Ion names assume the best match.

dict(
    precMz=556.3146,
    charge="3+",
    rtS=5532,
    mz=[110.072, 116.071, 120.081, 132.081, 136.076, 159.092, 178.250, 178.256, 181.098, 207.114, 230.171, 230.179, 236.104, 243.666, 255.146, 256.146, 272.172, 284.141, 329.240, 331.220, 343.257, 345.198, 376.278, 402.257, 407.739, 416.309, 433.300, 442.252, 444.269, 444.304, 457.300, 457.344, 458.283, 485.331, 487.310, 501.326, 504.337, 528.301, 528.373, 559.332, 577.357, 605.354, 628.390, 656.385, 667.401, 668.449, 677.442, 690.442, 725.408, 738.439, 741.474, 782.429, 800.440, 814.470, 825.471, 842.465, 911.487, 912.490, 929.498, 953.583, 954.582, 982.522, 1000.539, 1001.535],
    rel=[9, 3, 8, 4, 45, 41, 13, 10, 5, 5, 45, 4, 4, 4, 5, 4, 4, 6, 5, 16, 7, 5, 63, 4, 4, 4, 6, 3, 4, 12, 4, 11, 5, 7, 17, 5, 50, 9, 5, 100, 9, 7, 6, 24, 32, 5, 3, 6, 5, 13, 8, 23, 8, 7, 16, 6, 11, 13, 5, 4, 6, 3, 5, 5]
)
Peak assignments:
  376.278 y1 +K[TMT6plex]
  504.337 y2 +Q
  667.401 y3 +Y
  738.439 y4 +A
  825.471 y5 +S
  331.220 b1 +[TMT6plex]-T
  444.304 b2 +I
  559.332 b3 +D
  656.385 b4 +P
  842.465 b5 +W
  929.498 b6 +S
  1000.539 b7 +A
  487.310 y2-NH3
  911.487 b6-H2O
  982.522 b7-H2O
  416.309 a2
  628.390 a4
  814.470 a5
  256.146 internal PW-CO
  284.141 internal PW
  136.076 Y immonium
  159.092 W immonium
  230.171 cleaved tag
  912.490 b6-H2O+i
  1001.535 b7+i
Proposed peptide: [TMT6plex]-TIDPWSAYQK[TMT6plex] 0.99
Modified residues: a TMT 6/10/11-plex tag on the N-terminus and a TMT 6/10/11-plex tag on K10 | Chemical formula: C72[13C]8H121N15[15N]2O21 | Calculated mass: 1665.9132 Da | Bond coverage: 9 of 9 | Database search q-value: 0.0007 | From protein: Anthranilate synthase (Dhaf_4375, B8FVH8) | Protein positions: 246-255 | Neutral mass: 1665.922 Da

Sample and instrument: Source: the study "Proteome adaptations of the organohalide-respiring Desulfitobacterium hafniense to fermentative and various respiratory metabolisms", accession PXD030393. The sample was sourced from Desulfitobacterium hafniense DCB-2. The sample: strain: DCB-2; material: cells; extract: OFF-Gel peptide fraction; fraction: 04. Proteins were digested with trypsin. MS2 spectra: HCD, acquired on Orbitrap Fusion Lumos.